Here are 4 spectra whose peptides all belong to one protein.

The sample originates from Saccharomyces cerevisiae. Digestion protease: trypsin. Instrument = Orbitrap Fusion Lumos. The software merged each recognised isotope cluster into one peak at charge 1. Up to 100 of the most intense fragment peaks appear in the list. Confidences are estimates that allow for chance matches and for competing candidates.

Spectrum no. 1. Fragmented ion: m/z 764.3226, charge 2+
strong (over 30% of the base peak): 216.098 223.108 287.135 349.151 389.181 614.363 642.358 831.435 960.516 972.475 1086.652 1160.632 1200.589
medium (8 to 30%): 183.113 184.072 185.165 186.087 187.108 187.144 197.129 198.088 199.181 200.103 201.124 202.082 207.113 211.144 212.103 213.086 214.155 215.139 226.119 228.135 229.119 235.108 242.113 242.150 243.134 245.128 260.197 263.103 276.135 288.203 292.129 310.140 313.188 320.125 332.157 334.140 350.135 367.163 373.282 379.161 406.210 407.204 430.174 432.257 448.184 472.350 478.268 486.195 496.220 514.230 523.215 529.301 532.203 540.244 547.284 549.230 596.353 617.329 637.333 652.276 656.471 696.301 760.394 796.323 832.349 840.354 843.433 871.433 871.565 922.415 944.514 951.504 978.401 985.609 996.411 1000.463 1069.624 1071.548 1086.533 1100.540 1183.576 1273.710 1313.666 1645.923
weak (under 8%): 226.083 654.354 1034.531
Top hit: TNAFDFGSSSFGSGF, 0.99
Annotated peaks: y2 (223.108); b2 (216.098); b3 (287.135); y4-H2O (349.151); y5 (514.230); b5 (549.230); y3 (310.140); internal NAFD (448.184); y5-H2O (496.220); y3-H2O (292.129); y4 (367.163); internal AFD (334.140); b10-H2O (996.411); b6 (696.301); b8 (840.354); b2-H2O (198.088); internal DFG (320.125); internal FGSS (379.161); b5-NH3 (532.203); internal GSG (202.082); internal GSG-H2O (184.072); y9 (832.349)

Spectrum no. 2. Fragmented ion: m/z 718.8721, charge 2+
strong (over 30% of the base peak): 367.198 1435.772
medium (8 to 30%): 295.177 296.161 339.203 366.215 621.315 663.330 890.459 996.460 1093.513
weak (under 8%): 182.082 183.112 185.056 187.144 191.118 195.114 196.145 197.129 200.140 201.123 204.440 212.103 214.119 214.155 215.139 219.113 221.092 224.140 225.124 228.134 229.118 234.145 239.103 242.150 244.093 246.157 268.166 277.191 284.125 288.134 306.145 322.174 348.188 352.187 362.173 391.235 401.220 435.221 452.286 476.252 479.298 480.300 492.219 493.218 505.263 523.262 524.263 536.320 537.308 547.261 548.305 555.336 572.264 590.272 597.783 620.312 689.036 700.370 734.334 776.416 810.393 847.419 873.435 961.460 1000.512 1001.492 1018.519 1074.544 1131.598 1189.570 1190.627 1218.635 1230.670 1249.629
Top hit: FASLQNLDISNSK, 0.99
Annotated peaks: y8 (890.459); y6 (663.330); b2 (219.113); y9 (1018.519); y4 (435.221); y10 (1131.598); a2 (191.118); b3 (306.145); y11 (1218.635); y5 (548.305); y9-NH3 (1001.492); y7 (776.416); b3-H2O (288.134); y3 (348.188); y8-NH3 (873.435); y2 (234.145); y9-H2O (1000.512); b4-H2O (401.220)

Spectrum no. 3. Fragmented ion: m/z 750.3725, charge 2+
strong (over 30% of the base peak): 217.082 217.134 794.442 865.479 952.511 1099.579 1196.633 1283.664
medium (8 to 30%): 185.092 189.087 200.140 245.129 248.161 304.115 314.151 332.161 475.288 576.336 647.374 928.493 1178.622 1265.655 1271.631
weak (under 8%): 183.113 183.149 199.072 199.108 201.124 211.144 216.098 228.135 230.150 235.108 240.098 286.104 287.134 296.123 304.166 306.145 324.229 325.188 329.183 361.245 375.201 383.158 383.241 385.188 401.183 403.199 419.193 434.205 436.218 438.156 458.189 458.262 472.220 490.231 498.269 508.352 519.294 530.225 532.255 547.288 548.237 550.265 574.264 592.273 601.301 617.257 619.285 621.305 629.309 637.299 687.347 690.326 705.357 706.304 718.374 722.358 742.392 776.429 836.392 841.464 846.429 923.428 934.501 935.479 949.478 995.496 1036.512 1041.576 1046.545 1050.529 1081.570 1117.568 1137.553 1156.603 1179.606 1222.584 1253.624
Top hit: SESPFSAFATNITK, 0.99
Annotated peaks: y9 (952.511); y11 (1196.633); y7 (794.442); y10 (1099.579); y8 (865.479); b2 (217.082); y12 (1283.664); internal PF-CO (217.134); y6 (647.374); y5 (576.336); a2 (189.087); internal SPF (332.161); internal PF (245.129); internal NI-CO (200.140); internal SPF-H2O (314.151); y11-H2O (1178.622); y2 (248.161); b3 (304.115); y4 (475.288); internal SP (185.092); y12-H2O (1265.655); internal NI (228.135); b3-H2O (286.104); internal PFSA (403.199); y9-H2O (934.501); internal ATN (287.134); y3 (361.245); internal SPFS (419.193); internal FSA (306.145); y10-H2O (1081.570); y2-H2O (230.150); internal TNI (329.183); b2-H2O (199.072); internal PFSAFA (621.305); internal FATN (434.205); y11-NH3 (1179.606); internal FS (235.108); internal PFSAF (550.265); y9-NH3 (935.479); b4-H2O (383.158); b5-H2O (530.225); internal TN (216.098); b6-H2O (617.257); y7-H2O (776.429); b7 (706.304); b5 (548.237); y4-NH3 (458.262)

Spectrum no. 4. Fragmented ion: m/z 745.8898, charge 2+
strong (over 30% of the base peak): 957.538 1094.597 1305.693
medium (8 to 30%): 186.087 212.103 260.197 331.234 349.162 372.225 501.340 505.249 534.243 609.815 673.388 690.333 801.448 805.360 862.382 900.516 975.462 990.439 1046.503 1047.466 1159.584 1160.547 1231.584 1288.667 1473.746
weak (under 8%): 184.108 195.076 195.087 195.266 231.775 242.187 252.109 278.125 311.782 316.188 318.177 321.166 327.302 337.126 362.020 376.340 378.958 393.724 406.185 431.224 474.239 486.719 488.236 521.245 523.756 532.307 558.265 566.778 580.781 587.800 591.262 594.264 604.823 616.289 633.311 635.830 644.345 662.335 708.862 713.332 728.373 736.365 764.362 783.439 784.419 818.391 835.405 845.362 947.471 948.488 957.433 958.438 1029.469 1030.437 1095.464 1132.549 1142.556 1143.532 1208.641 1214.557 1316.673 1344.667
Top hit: GQPNHGVQGDGIALK, 0.99
Annotated peaks: y13 (1305.693); y11 (1094.597); y10 (957.538); y13-NH3 (1288.667); b13 (1231.584); y3 (331.234); b2 (186.087); y5 (501.340); y2 (260.197); b11 (1047.466); y7 (673.388); b12 (1160.547); b7 (690.333); y8 (801.448); internal PNHGV (505.249); internal PN (212.103); b5 (534.243); internal PNH (349.162); y9 (900.516); b10 (990.439); b8 (818.391); y12(2+) (604.823); a12 (1132.549); y8-NH3 (784.419); b14 (1344.667); y12 (1208.641); y13-H2O(2+) (644.345); internal PNHGVQ (633.311); b13(2+) (616.289); y14-NH3(2+) (708.862); internal PNHG (406.185); b13-NH3 (1214.557); y8-H2O (783.439); b12(2+) (580.781); b11-NH3 (1030.437); y2-H2O (242.187); b6 (591.262); a7 (662.335); internal HG (195.087); a14 (1316.673); b10-H2O(2+) (486.719); internal NH (252.109); internal PN-CO (184.108)

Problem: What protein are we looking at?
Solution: Nucleoporin NUP159 (NUP159, P40477).

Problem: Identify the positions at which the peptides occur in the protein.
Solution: FASLQNLDISNSK (36-48), TNAFDFGSSSFGSGF (701-715), SESPFSAFATNITK (852-865), GQPNHGVQGDGIALK (1005-1019).

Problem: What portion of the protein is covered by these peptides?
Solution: That is 57 of 1460 residues, so 4%.